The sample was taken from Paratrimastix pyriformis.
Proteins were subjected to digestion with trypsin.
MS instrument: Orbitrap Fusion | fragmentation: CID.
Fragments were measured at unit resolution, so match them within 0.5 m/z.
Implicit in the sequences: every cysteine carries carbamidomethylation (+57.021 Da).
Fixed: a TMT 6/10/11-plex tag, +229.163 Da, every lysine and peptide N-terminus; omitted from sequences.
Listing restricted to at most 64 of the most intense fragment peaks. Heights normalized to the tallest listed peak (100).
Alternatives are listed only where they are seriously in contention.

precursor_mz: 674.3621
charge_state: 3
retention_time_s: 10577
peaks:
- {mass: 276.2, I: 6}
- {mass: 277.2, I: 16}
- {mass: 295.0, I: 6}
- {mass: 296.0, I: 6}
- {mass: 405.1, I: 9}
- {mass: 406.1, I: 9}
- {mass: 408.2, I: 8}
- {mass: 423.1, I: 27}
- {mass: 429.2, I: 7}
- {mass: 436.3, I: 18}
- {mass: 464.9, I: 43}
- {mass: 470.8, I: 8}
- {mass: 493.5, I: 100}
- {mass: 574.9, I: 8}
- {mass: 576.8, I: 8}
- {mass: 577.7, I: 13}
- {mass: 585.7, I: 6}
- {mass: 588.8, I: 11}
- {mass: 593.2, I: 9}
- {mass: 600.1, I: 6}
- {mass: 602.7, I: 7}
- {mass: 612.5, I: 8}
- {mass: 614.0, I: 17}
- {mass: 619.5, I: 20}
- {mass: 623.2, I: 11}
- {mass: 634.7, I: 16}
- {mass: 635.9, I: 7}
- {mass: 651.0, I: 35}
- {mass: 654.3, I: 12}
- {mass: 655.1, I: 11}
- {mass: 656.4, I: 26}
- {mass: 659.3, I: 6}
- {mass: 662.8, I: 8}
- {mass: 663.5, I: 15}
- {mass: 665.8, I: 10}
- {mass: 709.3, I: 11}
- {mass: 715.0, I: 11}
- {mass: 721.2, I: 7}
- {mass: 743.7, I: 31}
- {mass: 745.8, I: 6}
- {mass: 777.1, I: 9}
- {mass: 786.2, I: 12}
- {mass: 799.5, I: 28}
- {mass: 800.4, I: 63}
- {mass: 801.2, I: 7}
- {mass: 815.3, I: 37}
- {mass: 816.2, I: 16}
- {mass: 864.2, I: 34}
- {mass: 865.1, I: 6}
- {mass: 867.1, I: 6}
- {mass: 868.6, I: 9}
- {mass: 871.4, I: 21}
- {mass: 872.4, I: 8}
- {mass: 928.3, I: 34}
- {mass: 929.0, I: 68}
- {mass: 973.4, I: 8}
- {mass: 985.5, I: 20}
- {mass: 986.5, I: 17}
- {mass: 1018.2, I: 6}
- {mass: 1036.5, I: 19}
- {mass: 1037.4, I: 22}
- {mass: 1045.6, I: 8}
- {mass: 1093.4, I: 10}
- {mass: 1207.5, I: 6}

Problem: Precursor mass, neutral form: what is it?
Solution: That works out to 2020.064 Da: (m/z − 1.00728) × 3.

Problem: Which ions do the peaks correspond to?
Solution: 295.0: y2 +EF, 423.1: y3 +Q, 593.2: y5 +GI, 721.2: y6 +Q, 1036.5: y9 +PAF, 1093.4: y10 +G, 815.3: b5, 464.9: b6++ +L, 985.5: b7 +G, 577.7: b9++ +PA, 651.0: b10++ +F, 715.0: b11++ +Q, 743.7: b12++ +G, 800.4: b13++ +I, 864.2: b14++ +Q, 405.1: y3-H2O, 659.3: a4, 928.3: b15++ or b6, 816.2: b5 isotope

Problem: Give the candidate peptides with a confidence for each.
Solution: WTGLQLGPAFQGIQEF (prob. 99%)

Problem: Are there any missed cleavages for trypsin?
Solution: The peptide contains none.

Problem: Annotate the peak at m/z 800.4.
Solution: m/z: 800.4 | Ion: b13++ | Description: the first 13 residues (WTGLQLGPAFQGI), charge 2+

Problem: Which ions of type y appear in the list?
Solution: y2, y3, y5, y6, y9 and y10.

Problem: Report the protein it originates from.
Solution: Narbonolide/10-deoxymethynolide synthase PikA1 (PAPYR_8948, A0ABQ8U9J5), residues 2100 to 2115.